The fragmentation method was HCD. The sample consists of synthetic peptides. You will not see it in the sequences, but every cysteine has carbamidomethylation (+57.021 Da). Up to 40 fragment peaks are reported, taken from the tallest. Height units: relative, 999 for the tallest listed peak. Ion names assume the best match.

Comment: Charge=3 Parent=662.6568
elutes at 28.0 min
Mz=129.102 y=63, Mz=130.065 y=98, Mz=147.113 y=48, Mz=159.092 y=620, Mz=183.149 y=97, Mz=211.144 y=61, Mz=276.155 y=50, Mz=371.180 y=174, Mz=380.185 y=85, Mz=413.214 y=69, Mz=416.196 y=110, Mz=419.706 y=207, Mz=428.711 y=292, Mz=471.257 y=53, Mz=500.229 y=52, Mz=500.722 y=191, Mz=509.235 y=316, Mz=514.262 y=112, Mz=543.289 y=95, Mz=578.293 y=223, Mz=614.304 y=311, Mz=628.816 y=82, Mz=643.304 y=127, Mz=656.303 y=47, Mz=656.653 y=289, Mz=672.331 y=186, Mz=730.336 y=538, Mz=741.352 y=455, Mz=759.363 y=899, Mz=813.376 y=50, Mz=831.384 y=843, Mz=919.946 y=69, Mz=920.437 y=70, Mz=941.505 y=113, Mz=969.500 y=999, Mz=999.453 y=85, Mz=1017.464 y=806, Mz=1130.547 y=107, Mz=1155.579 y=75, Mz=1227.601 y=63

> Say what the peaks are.
y1-H2O 129.102
y1 147.113
imm. W 159.092
int(PI-CO) 183.149
int(PI) 211.144
y2 276.155
b7-H2O^2 371.180
b7^2 380.185
y3 413.214
y7^2 416.196
b8-H2O^2 419.706
b8^2 428.711
y8-H2O^2 500.229
y8-NH3^2 500.722
y8^2 509.235
y4 514.262
b5 543.289
b10^2 578.293
y10^2 614.304
b11^2 628.816
y5 643.304
p-H2O^3 656.653
b6 672.331
y6 730.336
b7-H2O 741.352
b7 759.363
y7-H2O 813.376
y7 831.384
b16^2 920.437
a9 941.505
b9 969.500
y8-H2O 999.453
y8 1017.464
y9 1130.547
b10 1155.579
y10 1227.601

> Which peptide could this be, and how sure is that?
RLGTDESPIWTSETHEK (prob. 99%)

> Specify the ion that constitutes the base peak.
m/z 969.500 represents b9, namely the first 9 residues (RLGTDESPI), charge 1+.

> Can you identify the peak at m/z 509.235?
m/z 509.235: y8^2, the last 8 residues (WTSETHEK), charge 2+.